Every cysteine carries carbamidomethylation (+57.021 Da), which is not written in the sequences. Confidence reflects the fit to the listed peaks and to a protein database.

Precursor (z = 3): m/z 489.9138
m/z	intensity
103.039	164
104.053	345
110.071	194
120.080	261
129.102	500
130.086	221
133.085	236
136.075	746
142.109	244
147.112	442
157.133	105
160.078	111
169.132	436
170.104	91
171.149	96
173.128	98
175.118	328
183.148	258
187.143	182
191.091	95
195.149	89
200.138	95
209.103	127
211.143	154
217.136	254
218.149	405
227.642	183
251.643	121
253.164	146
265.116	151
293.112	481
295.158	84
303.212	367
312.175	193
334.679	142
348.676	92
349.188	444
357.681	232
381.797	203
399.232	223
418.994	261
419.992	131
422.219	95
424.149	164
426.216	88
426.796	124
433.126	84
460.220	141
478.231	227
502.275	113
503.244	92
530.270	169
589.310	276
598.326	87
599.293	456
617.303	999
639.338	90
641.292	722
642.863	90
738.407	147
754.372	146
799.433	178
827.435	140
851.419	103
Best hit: LREMSPLYEMAK - 99%
Molecular formula: C64H106N16O19S2
Intensity explained: 61%
Protein match: Cysteine desulfurase IscS (iscS, A0A0K2GIC1)
Position in protein: 381-392
Observed mass: 1466.720 Da
Stretches of unproven order: L1-E3
Ions assigned:
103.039	164	unknown
104.053	345	Imm-M
110.071	194	unknown
120.080	261	unknown
129.102	500	y1-18
130.086	221	y1-17
133.085	236	unknown
136.075	746	Imm-Y
142.109	244	unknown
147.112	442	y1
157.133	105	unknown
160.078	111	unknown
169.132	436	unknown
170.104	91	unknown
171.149	96	unknown
173.128	98	unknown
175.118	328	unknown
183.148	258	PL-28 internal
187.143	182	unknown
191.091	95	unknown
195.149	89	unknown
200.138	95	y2-18
209.103	127	unknown
211.143	154	PL internal
217.136	254	unknown
218.149	405	y2
227.642	183	unknown
251.643	121	unknown
253.164	146	b2-17
265.116	151	YE-28 internal
293.112	481	YE internal
295.158	84	unknown
303.212	367	unknown
312.175	193	unknown
334.679	142	unknown
348.676	92	b6-18^2+
349.188	444	y3
357.681	232	b6^2+
381.797	203	unknown
399.232	223	b3
418.994	261	unknown
419.992	131	unknown
422.219	95	unknown
424.149	164	YEM internal
426.216	88	y7^2+
426.796	124	unknown
433.126	84	unknown
460.220	141	y4-18
478.231	227	y4
502.275	113	a4
503.244	92	PLYE internal
530.270	169	b4
589.310	276	a5
598.326	87	unknown
599.293	456	b5-18
617.303	999	b5
639.338	90	unknown
641.292	722	y5
642.863	90	unknown
738.407	147	unknown
754.372	146	y6
799.433	178	unknown
827.435	140	b7
851.419	103	y7

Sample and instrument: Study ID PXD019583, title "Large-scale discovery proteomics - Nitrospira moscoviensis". Organism: Nitrospira moscoviensis. Conditions of this sample: run type: fraction series; strain: M-1; genome: NZ_CP011801.1; material: cells; medium: NOB mineral salts medium with nitrite; setting: membrane bioreactor, steady state; extract: soluble protein fraction, high pH reversed-phase fractionated; fraction: high pH fraction 5. The protein sample was treated with trypsin for digestion. Measurements were performed with Q Exactive as the instrument.